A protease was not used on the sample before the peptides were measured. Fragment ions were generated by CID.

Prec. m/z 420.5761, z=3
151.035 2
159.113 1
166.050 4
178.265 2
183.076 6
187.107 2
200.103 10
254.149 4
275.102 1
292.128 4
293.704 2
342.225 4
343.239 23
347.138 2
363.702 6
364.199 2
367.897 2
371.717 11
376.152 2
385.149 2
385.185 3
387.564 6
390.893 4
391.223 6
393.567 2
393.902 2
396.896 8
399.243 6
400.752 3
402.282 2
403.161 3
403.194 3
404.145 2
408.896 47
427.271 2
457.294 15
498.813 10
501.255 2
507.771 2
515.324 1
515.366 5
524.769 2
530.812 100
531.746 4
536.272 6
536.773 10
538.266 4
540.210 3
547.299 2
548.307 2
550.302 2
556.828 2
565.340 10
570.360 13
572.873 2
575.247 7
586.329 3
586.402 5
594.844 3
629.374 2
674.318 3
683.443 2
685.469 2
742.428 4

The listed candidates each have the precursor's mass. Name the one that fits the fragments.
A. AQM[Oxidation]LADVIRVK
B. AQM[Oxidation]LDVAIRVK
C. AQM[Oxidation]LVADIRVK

It is B, AQM[Oxidation]LDVAIRVK. Totals of matched b and y ions: 9 for A, 15 for B and 9 for C.

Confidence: 99%
Ions assigned: y_3 (402.28), y_4 (515.37), y_5 (586.40), y_5²⁺ (293.70), y_6 (685.47), y_6²⁺ (343.24), y_7²⁺ (400.75), y_8²⁺ (457.29), y_9²⁺ (530.81), y_10²⁺ (594.84), y_10³⁺ (396.90), b_2 (200.10), b_3 (347.14), b_5 (575.25), b_6 (674.32), b_9²⁺ (507.77), y_9-CH4SO²⁺ (498.81), y_10-NH3²⁺ (586.33), b_2-NH3 (183.08), b_10-H2O²⁺ (548.31), prec-CH4SO³⁺ (399.24), M[Oxidation]LD internal (376.15)